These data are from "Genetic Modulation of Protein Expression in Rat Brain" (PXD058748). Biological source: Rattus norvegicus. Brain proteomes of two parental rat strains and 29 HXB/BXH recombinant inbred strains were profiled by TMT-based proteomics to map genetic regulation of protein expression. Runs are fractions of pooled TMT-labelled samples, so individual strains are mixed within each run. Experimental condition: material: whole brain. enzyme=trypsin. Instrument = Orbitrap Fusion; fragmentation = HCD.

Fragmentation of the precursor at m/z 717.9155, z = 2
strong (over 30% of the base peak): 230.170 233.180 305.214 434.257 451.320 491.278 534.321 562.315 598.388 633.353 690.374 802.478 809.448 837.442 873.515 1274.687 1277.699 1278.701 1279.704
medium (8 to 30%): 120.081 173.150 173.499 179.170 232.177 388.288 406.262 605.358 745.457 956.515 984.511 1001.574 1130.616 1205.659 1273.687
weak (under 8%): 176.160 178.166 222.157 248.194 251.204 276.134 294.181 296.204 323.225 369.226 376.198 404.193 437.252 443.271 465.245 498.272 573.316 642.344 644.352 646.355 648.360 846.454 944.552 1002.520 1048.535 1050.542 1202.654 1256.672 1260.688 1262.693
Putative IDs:
  [+304.2071]-EGAAGFFK[+304.2071] (firm, 99%)
Mods: a TMTpro tag on the N-terminus and a TMTpro tag on K8; Calculated monoisotopic mass: 1433.8164 Da; Precursor error: +0.0 ppm; Intensity explained: 62%; Bond coverage: 7 of 7; Precursor neutral mass: 1433.816 Da; Residues the ladder does not order: none
Fragment matches: 451.32 = y1; 434.26 = b1; 562.32 = b3; 305.21 = whole tag; 690.37 = b5; 598.39 = y2; 633.35 = b4; 837.44 = b6; 802.48 = y4; 534.32 = a3; 809.45 = a6; 491.28 = b2; 873.52 = y5; 1001.57 = y7; 406.26 = a1; 984.51 = b7; 745.46 = y3; 120.08 = imm F; 605.36 = a4; 956.52 = a7; 944.55 = y6; 276.13 = internal-AGF